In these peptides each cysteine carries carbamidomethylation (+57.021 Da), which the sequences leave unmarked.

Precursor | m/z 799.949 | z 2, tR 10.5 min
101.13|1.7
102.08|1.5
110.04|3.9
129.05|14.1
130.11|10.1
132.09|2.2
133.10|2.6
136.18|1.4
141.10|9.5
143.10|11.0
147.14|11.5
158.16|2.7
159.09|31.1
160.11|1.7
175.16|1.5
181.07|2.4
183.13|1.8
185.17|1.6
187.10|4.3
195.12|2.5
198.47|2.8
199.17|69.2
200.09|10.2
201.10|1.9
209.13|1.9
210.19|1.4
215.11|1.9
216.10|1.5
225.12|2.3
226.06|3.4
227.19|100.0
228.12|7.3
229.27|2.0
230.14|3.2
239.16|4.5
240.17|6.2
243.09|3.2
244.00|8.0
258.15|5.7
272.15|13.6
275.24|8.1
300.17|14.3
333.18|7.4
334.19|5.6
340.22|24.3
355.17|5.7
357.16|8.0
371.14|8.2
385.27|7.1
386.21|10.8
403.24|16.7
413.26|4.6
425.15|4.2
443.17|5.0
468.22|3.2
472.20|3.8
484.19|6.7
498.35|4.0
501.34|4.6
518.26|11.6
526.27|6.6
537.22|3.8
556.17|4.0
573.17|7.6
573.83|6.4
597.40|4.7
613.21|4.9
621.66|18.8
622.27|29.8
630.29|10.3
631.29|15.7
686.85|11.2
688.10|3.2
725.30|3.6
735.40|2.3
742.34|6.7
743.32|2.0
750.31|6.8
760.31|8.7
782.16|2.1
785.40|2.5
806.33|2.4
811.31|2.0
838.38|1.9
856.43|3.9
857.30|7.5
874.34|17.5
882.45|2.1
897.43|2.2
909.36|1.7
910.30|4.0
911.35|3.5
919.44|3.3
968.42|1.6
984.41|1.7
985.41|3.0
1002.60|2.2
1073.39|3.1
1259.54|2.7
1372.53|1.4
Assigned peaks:
147.14  y1 +K
275.24  y2 +K
403.24  y3 +Q
518.26  y4 +D
631.29  y5 +L
760.31  y6 +E
874.34  y7 +N
1002.60  y8 +Q
1073.39  y9 +A
537.22  y9 2+
1259.54  y10 +W
630.29  y10 2+
686.85  y11 2+ +L
227.19  b2 +LL
340.22  b3 +L
526.27  b4 +W
597.40  b5 +A
725.30  b6 +Q
129.05  y1-H2O
258.15  y2-NH3
385.27  y3-H2O
386.21  y3-NH3
742.34  y6-H2O
856.43  y7-H2O
985.41  y8-NH3
199.17  a2
498.35  a4
159.09  immonium W
Rank 1: LLLWAQNELDQKK - 99%
Mods: none; Calculated monoisotopic mass: 1597.8828 Da; Share of listed intensity explained: 55%; Backbone bonds with an ion: 11 of 12; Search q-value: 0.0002; Neutral mass: 1597.883 Da

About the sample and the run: The proteins underwent trypsin digestion. Acquisition was done on Orbitrap Fusion Lumos. The fragment scans are low resolution (about ±0.5 m/z).